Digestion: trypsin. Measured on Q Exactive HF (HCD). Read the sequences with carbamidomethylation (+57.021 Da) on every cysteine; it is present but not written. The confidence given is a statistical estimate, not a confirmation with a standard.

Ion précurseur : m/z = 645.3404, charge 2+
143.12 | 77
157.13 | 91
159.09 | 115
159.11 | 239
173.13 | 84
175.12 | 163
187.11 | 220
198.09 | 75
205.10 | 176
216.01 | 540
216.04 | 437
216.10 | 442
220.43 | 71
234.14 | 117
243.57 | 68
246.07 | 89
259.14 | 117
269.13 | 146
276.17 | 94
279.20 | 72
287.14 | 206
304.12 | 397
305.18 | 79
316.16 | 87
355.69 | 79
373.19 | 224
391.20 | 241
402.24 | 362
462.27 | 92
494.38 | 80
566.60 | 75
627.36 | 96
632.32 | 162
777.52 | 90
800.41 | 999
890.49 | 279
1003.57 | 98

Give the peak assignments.
a2 (159.11) | b2 (187.11) | y2 (234.14) | y3 (305.18) | b3-H2O (316.16) | b4-H2O (373.19) | b4 (391.20) | y4 (402.24) | y6 (632.32) | y8 (800.41)

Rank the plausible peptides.
SVFGVPATEPASK (99%)

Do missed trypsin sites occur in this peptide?
None were missed.

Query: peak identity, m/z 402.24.
m/z 402.24 is y4: the last 4 residues (PASK), charge 1+.

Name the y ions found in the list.
y2, y3, y4, y6 and y8.